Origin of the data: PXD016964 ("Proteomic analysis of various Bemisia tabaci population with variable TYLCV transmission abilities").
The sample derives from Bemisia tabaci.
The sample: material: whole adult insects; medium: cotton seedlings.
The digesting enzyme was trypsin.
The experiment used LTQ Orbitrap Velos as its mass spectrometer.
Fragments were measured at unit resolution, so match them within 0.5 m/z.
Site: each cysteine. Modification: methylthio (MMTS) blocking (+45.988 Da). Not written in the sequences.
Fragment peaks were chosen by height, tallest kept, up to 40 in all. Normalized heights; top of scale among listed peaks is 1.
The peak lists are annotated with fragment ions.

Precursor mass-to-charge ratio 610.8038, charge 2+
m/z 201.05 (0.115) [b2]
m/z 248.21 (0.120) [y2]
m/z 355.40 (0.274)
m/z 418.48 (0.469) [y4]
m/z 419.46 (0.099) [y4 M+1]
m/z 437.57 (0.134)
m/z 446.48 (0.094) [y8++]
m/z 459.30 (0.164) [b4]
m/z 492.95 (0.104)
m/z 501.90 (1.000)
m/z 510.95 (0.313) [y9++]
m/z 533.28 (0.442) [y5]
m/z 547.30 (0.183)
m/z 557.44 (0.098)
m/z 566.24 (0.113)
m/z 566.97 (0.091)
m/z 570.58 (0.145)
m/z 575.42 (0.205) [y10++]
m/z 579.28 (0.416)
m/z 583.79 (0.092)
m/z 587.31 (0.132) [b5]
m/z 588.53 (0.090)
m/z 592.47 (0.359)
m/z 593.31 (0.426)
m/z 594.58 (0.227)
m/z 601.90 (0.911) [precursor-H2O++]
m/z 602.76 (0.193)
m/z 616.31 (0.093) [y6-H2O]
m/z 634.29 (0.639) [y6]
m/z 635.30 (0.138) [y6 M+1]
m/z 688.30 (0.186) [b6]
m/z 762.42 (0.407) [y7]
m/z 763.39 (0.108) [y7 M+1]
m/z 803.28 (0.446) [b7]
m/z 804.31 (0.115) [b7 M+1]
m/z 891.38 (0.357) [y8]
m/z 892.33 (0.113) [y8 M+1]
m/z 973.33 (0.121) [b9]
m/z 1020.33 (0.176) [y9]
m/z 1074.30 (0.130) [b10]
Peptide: AEEEKTN[Deamidated]GITK
Posterior probability: 0.99
Modifications: deamidation on N7
Error: -0.1 ppm
Explained intensity: 61%
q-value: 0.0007
Protein match: Gelsolin-related protein (BEMITA_LOCUS9370, A0A7S5HGL8)
Protein positions: 62-72
Organism: Bemisia tabaci
Residues the ladder does not order: G8-I9